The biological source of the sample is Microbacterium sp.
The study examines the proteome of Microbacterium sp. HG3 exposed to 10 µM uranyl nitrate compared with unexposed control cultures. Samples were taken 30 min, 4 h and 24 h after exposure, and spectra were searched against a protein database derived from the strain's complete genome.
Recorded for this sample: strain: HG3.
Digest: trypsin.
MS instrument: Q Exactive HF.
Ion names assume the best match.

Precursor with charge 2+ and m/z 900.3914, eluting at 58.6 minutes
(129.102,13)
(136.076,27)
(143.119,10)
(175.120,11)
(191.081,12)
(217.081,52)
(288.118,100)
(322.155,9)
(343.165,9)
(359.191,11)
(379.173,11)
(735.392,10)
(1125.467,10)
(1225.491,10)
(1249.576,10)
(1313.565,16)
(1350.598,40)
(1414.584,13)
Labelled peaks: 175.120 = y(1), 322.155 = y(2), 379.173 = y(3), 217.081 = b(2), 288.118 = b(3)
Rank 1: TDAVTTSDDWDTLGM(ox)R
Estimated confidence: 90%
Alternative assignments: nothing close
Mods: oxidation on M15
Molecular formula: C73H114N20O31S
Calculated monoisotopic mass: 1798.7680 Da
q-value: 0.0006
Neutral mass: 1798.768 Da